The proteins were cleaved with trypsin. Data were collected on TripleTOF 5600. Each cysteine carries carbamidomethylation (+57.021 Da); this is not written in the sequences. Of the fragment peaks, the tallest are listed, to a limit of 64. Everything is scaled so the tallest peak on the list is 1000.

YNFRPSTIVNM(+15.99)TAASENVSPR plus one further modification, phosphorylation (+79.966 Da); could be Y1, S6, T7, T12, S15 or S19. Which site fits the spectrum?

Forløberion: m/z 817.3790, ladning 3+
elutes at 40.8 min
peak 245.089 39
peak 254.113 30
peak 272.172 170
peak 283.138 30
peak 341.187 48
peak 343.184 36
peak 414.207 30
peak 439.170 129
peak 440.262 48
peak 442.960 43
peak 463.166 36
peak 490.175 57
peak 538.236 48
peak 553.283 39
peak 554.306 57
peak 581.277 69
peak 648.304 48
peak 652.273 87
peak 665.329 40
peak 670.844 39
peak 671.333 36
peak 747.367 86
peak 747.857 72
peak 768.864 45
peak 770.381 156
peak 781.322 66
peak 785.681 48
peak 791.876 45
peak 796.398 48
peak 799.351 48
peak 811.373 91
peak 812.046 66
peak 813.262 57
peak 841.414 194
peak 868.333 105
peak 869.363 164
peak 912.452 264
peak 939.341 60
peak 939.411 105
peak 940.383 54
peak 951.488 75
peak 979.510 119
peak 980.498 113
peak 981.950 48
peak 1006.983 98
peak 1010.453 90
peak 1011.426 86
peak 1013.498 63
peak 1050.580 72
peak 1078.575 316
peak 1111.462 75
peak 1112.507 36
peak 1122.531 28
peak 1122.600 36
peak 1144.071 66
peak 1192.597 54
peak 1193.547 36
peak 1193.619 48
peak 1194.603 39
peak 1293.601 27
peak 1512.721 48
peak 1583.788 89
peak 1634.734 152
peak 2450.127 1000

The modification is assigned to S19: YNFRPSTIVNM(+15.99)TAASENVS(+79.97)PR. Ion(s) y3 at 439.170, y5 at 652.273 and y6 at 781.322: match for S19, no match for S15. The observation of y3 at 439.170, y5 at 652.273 and y8 at 939.411 is consistent with S19 and inconsistent with T12. Judged by y3 at 439.170, b8 at 979.510 and b9 at 1078.575, the fit is to S19 and not to T7.

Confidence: near certain
Peak annotations:
- y2, 272.172
- y3-98, 341.187
- y3, 439.170
- y4-98, 440.262
- y4, 538.236
- a4, 553.283
- y5-98, 554.306
- b4, 581.277
- y5, 652.273
- b6-18, 747.367
- b13-17(2+), 747.857
- y7-98, 770.381
- y6, 781.322
- b14(2+), 791.876
- precursor-18(3+), 811.373
- y8-98, 841.414
- y9-98, 912.452
- y8, 939.411
- b8, 979.510
- y10-98, 1013.498
- b9, 1078.575
- y10, 1111.462
- b10, 1192.597